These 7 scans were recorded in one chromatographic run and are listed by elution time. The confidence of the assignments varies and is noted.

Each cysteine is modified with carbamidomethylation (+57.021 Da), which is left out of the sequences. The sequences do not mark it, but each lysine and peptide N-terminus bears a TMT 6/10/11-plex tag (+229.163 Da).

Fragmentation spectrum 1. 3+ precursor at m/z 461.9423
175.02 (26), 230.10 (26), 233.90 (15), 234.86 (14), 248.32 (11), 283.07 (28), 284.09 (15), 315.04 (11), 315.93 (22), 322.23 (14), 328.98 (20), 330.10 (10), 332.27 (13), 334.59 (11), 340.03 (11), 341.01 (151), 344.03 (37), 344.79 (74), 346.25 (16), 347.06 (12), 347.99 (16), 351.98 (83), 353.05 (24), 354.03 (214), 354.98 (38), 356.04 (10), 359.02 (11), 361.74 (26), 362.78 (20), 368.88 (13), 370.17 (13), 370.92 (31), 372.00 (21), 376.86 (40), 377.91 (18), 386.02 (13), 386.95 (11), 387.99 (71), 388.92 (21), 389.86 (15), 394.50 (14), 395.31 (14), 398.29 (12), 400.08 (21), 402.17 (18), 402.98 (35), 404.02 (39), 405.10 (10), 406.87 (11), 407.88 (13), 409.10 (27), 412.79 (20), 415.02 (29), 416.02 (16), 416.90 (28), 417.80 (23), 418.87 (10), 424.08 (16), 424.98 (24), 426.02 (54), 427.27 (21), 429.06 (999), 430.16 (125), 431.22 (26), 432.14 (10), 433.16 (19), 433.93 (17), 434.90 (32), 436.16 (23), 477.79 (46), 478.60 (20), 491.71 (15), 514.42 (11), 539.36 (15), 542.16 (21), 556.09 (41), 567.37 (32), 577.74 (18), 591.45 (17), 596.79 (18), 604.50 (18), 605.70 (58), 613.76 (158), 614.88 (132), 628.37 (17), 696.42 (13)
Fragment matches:
175.02: y1 +R
344.79: y4^2 +GKV
477.79: y6^2 +HE
567.37: b3 +AEH
Leading candidate: AEHEGKVR
Estimated confidence: 80%
Lower-ranked matches: none

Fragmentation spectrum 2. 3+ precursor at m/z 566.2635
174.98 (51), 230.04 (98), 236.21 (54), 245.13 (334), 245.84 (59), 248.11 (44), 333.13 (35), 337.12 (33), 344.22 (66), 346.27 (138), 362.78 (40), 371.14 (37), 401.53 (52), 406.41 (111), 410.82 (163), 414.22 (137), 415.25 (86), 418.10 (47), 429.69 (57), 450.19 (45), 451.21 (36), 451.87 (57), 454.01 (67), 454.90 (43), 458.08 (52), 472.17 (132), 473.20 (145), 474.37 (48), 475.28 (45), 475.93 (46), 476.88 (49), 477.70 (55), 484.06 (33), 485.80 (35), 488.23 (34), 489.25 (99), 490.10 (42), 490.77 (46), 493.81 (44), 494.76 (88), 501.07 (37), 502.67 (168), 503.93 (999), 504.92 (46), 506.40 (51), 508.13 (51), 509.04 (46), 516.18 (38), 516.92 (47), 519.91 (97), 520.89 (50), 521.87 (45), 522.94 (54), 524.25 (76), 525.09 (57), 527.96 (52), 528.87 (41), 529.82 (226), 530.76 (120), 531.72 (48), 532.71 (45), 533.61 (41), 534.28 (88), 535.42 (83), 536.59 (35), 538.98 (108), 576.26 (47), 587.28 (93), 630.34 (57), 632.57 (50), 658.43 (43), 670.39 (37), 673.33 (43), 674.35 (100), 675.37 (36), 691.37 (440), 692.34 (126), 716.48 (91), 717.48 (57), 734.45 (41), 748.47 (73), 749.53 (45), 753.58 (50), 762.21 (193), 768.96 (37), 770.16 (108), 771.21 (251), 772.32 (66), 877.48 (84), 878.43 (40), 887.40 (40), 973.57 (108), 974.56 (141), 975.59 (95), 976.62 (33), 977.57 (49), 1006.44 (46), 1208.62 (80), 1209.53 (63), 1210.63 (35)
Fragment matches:
489.25: y4
245.13: y4^2
410.82: y7^2 +ESD
418.10: b2 +GM
576.26: b4 +GT
748.47: b6 +DG
877.48: b7 +E
1208.62: b10 +ESD
762.21: b13^2 +TGR
587.28: y5-17
346.27: y6^2 or b5^2
494.76: b8-18^2 or y9-18^2
503.93: y9^2 or b8^2
674.35: y6-17 or b5-17
691.37: y6 or b5
490.10: y4 iso1
749.53: b6 iso1
878.43: b7 iso1
1209.53: b10 iso1
Leading candidate: GMGTDGEESDTGRR
Estimated confidence: 95%
Lower-ranked matches: none
Mass error: +0.1 ppm

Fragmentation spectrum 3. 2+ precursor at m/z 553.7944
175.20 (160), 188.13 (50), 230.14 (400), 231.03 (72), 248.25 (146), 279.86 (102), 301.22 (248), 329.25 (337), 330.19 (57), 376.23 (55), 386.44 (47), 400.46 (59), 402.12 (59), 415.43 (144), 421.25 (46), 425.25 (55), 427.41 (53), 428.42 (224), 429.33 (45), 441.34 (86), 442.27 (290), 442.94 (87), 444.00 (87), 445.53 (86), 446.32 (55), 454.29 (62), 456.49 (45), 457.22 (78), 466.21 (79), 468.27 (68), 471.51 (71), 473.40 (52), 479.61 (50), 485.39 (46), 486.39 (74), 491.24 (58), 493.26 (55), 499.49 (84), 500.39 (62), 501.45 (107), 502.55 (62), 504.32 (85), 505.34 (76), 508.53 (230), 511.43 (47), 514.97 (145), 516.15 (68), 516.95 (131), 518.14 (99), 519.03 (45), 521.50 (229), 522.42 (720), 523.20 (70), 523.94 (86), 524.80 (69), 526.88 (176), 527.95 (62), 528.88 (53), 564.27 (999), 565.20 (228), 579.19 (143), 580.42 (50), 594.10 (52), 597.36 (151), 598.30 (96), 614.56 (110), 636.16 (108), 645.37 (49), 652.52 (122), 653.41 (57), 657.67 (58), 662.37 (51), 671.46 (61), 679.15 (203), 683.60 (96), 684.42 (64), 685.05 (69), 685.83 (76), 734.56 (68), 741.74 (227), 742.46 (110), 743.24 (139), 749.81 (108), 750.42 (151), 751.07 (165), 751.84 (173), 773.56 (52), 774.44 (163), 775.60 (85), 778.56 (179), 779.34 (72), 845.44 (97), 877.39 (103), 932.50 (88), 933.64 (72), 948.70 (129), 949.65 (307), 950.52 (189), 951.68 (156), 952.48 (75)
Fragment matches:
175.20: y1 +R
493.26: y4 +CAS
564.27: y5 +A
329.25: b1 +V
428.42: b2 +V
774.44: b5 +DAC
845.44: b6 +A
932.50: b7 +S
662.37: y6-17
301.22: a1
429.33: b2 iso1
565.20: y5 iso1
775.60: b5 iso1
Leading candidate: VVDACASR
Estimated confidence: 90%
Lower-ranked matches: none
Mass error: -0.9 ppm

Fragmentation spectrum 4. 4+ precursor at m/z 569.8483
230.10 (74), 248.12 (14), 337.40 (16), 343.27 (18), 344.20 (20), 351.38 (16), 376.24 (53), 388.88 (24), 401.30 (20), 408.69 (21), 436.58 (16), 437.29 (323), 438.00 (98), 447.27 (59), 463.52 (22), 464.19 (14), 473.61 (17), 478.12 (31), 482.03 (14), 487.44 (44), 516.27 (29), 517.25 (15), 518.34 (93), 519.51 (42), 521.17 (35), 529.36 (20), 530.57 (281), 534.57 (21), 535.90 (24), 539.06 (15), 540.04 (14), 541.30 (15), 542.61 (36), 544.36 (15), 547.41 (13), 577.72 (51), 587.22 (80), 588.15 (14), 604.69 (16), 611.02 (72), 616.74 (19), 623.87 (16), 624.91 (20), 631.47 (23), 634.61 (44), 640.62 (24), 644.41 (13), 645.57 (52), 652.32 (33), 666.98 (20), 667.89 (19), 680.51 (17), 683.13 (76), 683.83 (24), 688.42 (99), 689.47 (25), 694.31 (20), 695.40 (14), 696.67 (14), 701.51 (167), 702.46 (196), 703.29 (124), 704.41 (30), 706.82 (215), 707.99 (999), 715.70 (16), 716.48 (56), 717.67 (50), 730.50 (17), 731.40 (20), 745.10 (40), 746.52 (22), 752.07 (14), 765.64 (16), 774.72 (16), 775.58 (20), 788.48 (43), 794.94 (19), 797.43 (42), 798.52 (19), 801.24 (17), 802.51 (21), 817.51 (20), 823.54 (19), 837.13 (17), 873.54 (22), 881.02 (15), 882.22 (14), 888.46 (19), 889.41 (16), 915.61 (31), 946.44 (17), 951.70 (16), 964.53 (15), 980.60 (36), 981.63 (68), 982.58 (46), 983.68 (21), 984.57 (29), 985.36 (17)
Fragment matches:
376.24: y1 +K
447.27: y2 +A
518.34: y3 +A
631.47: y4 +L
688.42: y5 +G
666.98: y9^2
702.46: y10^2 +A
788.48: y12^2 +GD
701.51: b2 +NK
873.54: b4 +GD
437.29: b4^2
516.27: b6^2 +AS
530.57: b9^3 +KAE
587.22: b11^3 +GL
915.61: b12^2 +A
519.51: y3 iso1
689.47: y5 iso1
Leading candidate: NKGDASKAEGLAAK
Estimated confidence: 98%
Lower-ranked matches: none
Mass error: -1.3 ppm

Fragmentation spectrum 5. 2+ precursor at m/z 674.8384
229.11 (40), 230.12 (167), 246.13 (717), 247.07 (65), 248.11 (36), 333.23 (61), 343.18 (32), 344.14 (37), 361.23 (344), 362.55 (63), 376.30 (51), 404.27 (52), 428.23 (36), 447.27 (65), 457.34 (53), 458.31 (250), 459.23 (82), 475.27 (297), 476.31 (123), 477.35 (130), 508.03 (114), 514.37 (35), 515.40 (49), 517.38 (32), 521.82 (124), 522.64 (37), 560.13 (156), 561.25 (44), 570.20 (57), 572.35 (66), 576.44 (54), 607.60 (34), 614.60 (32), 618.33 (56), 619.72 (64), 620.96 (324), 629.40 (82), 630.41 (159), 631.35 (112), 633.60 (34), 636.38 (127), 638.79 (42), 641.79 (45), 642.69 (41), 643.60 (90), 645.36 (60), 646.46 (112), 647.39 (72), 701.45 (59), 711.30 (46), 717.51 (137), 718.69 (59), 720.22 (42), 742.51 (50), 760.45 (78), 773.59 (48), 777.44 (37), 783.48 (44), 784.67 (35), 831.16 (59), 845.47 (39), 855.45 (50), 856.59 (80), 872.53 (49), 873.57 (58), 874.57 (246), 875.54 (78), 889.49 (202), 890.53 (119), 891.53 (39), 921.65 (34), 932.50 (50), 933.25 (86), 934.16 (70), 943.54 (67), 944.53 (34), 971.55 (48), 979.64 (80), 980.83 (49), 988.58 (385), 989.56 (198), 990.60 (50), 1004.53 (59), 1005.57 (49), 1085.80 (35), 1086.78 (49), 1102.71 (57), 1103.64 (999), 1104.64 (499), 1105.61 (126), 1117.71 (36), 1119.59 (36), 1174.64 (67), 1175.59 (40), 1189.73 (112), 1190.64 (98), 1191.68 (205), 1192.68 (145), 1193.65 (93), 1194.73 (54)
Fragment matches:
246.13: y2 +AR
361.23: y3 +D
476.31: y4 +D
777.44: y7 +TSL
874.57: y8 +P
988.58: y9 +N
475.27: b2 +MN
873.57: b6
1103.64: b8 +DD
1174.64: b9 +A
457.34: b2-18
742.51: b5-18
855.45: b6-18
333.23: a1
447.27: a2
645.36: a4
458.31: b2-17 or y4-18
856.59: b6-17 or y8-18
875.54: y8 iso1
989.56: y9 iso1
1104.64: b8 iso1
1175.59: b9 iso1
Leading candidate: MNPTSLDDAR
Estimated confidence: 90%
Lower-ranked matches: none
Mass error: -2.5 ppm

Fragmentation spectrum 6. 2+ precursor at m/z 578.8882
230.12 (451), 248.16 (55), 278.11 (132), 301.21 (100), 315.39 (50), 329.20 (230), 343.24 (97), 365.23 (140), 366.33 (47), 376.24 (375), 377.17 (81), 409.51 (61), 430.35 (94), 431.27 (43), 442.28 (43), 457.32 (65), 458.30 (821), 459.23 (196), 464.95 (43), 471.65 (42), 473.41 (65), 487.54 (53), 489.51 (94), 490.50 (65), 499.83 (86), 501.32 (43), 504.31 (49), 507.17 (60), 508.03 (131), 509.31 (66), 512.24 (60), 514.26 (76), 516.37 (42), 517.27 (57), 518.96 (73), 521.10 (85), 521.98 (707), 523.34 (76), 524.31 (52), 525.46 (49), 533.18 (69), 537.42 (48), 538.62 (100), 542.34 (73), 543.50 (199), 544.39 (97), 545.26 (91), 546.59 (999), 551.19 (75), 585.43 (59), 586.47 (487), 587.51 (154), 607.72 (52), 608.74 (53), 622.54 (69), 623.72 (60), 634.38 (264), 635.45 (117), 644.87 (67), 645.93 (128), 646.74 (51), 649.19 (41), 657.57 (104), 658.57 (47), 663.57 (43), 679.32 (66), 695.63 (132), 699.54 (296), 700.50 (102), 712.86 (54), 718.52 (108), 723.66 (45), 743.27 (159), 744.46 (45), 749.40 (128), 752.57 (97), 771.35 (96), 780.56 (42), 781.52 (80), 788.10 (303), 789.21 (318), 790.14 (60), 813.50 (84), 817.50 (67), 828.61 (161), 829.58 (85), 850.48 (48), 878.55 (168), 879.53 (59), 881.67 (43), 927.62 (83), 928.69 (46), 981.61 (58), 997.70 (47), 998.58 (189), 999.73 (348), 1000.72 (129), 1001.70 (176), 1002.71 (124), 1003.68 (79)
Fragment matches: nothing assigned
Leading candidate: no peptide assigned

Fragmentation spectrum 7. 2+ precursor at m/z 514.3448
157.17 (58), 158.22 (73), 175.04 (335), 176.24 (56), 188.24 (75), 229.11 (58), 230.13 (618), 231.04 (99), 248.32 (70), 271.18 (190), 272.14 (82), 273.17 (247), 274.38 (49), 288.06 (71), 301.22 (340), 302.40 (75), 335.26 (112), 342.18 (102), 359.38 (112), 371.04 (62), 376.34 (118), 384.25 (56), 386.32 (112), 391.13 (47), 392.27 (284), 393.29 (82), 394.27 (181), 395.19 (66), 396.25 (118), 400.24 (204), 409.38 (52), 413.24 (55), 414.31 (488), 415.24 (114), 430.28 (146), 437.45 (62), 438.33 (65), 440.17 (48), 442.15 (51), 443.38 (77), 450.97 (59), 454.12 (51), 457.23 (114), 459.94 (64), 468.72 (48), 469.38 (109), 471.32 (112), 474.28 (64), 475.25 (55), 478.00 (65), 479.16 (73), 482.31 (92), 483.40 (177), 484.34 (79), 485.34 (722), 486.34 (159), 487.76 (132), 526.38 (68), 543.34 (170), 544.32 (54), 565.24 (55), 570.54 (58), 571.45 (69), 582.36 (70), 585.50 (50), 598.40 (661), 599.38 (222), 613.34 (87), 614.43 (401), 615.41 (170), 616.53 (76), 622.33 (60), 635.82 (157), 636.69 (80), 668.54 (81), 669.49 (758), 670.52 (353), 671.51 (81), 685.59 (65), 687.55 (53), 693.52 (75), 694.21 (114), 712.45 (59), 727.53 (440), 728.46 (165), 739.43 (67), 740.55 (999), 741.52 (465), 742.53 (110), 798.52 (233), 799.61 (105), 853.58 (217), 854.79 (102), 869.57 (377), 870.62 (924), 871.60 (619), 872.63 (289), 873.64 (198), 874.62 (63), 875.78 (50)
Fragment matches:
175.04: y1 +R
359.38: y3 +AL
430.28: y4 +A
543.34: y5 +L
614.43: y6 +A
727.53: y7 +L
301.22: b1 +A
414.31: b2 +L
485.34: b3 +A
598.40: b4 +L
669.49: b5 +A
740.55: b6 +A
853.58: b7 +L
157.17: y1-18
271.18: y2-17
342.18: y3-17
413.24: y4-17
526.38: y5-17
396.25: b2-18
273.17: a1
386.32: a2
415.24: b2 iso1
486.34: b3 iso1
544.32: y5 iso1
599.38: b4 iso1
615.41: y6 iso1
670.52: b5 iso1
728.46: y7 iso1
741.52: b6 iso1
Leading candidate: ALALAALR
Estimated confidence: 98%
Lower-ranked matches: none
Mass error: -0.2 ppm

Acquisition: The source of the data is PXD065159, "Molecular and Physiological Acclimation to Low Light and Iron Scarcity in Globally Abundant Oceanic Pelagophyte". Species: Pelagomonas calceolata. Cell pellets lysed, proteins reduced, alkylated, trypsin digested, C18 desalted, TMT10plex labelled with pooled reference channels, five sets fractionated by high-pH C18 and analysed on an LTQ Orbitrap Velos. Sample details: strain: CCMP1756; material: cells; medium: Aquil synthetic seawater; mixed conditions: iron replete, deplete and resupply at high and low light, day and night, plus pooled reference; fraction: 4. The digestion used trypsin. Peptides were fragmented with CID and the spectra were recorded on LTQ Orbitrap Velos. Fragment masses are of low resolution, good to about 0.5 m/z.